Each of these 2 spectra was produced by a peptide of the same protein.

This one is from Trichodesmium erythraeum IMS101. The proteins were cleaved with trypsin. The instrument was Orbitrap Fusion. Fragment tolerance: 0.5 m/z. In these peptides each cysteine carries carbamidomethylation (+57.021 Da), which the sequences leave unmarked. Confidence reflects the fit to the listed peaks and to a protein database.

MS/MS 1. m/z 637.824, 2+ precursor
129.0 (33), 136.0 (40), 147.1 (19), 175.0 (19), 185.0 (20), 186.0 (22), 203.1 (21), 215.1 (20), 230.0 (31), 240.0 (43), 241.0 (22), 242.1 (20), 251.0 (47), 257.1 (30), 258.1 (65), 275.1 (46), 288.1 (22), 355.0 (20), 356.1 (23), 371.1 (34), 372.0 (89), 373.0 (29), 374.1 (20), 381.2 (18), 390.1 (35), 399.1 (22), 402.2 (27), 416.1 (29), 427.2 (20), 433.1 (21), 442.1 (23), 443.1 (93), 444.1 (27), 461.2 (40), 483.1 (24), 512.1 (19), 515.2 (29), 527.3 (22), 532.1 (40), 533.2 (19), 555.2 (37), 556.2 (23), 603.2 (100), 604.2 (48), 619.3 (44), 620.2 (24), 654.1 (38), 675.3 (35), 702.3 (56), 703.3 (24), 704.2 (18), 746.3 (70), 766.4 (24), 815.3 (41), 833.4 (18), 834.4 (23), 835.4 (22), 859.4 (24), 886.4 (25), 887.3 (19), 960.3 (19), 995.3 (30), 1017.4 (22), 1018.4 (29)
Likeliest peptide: QEMALVAAADQK (0.99)
Fragment assignments: {"129.0": "y1-18", "147.1": "y1", "230.0": "a2", "240.0": "b2-18", "257.1": "y2-18", "258.1": "b2", "275.1": "y2", "371.1": "b3-18", "372.0": "b3-17", "373.0": "b3-17 isotope", "390.1": "y3", "442.1": "b4-18", "443.1": "b4-17", "461.2": "y4", "515.2": "y5-17", "532.1": "y5", "555.2": "b5-18", "603.2": "y6", "604.2": "y6 isotope", "702.3": "y7", "703.3": "y7 isotope", "815.3": "y8", "886.4": "y9", "1017.4": "y10"}

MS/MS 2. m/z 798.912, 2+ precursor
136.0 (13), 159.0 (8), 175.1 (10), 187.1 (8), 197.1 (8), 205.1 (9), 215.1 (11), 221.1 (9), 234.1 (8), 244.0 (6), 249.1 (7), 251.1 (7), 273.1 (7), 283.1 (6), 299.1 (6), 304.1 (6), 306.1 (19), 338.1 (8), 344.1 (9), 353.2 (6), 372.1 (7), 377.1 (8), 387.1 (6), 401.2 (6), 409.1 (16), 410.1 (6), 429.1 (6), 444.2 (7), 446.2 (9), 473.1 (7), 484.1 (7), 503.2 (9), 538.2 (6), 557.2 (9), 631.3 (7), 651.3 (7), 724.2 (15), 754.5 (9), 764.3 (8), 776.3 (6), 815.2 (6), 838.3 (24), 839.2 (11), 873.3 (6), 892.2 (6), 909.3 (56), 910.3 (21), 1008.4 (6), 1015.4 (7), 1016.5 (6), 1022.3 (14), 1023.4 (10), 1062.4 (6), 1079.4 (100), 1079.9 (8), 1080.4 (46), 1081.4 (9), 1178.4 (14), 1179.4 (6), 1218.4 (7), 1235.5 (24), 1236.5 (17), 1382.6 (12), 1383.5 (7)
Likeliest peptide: ITFGVGIANWEAYR (0.99)
Fragment assignments: {"136.0": "immonium Y", "159.0": "immonium W", "175.1": "y1", "187.1": "a2", "197.1": "b2-18", "215.1": "b2", "338.1": "y2", "344.1": "b3-18", "401.2": "b4-18", "409.1": "y3", "410.1": "y3 isotope", "446.2": "y7-18^2+", "538.2": "y4", "557.2": "b6-18", "724.2": "y5", "838.3": "y6", "839.2": "y6 isotope", "873.3": "b9", "892.2": "y7-17", "909.3": "y7", "910.3": "y7 isotope", "1022.3": "y8", "1023.4": "y8 isotope", "1062.4": "y9-17", "1079.4": "y9", "1178.4": "y10", "1179.4": "y10 isotope", "1218.4": "y11-17", "1235.5": "y11", "1236.5": "y11 isotope", "1382.6": "y12", "1383.5": "y12 isotope"}

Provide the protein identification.
(S)-8-amino-7-oxononanoate synthase BioU (bioU, Q111Q1).

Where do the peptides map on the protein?
QEMALVAAADQK (35-46), ITFGVGIANWEAYR (182-195).

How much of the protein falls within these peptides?
The peptides cover 26 of the 337 residues, i.e. 8%.